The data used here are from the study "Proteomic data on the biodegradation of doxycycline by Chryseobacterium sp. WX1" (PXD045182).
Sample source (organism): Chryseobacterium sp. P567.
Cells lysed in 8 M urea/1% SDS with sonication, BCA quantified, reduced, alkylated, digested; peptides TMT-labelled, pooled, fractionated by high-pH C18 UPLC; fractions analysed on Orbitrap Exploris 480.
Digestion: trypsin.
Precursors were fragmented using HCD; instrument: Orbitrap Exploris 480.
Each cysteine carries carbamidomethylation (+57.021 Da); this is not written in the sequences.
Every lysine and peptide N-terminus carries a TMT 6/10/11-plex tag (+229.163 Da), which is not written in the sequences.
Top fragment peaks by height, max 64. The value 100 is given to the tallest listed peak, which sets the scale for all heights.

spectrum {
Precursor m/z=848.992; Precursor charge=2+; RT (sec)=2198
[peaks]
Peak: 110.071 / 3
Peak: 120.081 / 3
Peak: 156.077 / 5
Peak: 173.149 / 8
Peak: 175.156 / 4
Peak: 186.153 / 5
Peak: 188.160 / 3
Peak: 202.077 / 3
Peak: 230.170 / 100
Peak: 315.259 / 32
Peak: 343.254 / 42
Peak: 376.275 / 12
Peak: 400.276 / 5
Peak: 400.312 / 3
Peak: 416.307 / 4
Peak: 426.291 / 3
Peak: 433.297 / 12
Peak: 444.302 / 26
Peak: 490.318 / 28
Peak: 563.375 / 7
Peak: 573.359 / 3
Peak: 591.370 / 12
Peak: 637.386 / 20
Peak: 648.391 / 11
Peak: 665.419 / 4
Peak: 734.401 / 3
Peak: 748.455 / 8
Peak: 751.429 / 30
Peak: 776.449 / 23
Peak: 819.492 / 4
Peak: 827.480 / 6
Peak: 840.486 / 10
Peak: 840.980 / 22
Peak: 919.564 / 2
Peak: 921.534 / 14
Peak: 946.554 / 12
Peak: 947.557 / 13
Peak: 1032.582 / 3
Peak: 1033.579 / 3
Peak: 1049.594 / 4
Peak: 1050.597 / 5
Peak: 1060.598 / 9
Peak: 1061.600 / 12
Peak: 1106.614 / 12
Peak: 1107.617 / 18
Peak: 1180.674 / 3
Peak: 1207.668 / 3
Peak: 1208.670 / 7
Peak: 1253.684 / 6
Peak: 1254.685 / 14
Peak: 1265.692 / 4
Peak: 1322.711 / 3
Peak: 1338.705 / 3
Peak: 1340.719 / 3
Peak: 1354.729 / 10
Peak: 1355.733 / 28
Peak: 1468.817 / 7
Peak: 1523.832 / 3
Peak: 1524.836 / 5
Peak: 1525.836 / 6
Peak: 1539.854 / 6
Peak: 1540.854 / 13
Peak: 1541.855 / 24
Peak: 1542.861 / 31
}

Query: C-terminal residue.
Lysine, written K.

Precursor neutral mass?
It is 1695.969 Da, since (m/z − 1.00728) × 2 gives that value.

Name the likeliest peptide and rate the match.
ITFGQAVNFGGK
Match probability: 0.99

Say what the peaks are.
230.17 → tag ion
343.25 → b1
315.26 → a1
751.43 → y5
490.32 → y3
444.30 → b2
776.45 → b5
637.39 → y4
921.53 → y7
947.56 → b7 iso1
433.30 → y2
591.37 → b3
946.55 → b7
376.28 → y1
1106.61 → y9
648.39 → b4
840.49 → precursor-NH3++
1354.73 → y11
1060.60 → b8
748.46 → a5
563.38 → a3
1253.68 → y10
1050.60 → y8 iso1
1049.59 → y8
416.31 → a2
734.40 → y5-NH3
426.29 → b2-H2O
573.36 → b3-H2O
1207.67 → b9
120.08 → F immonium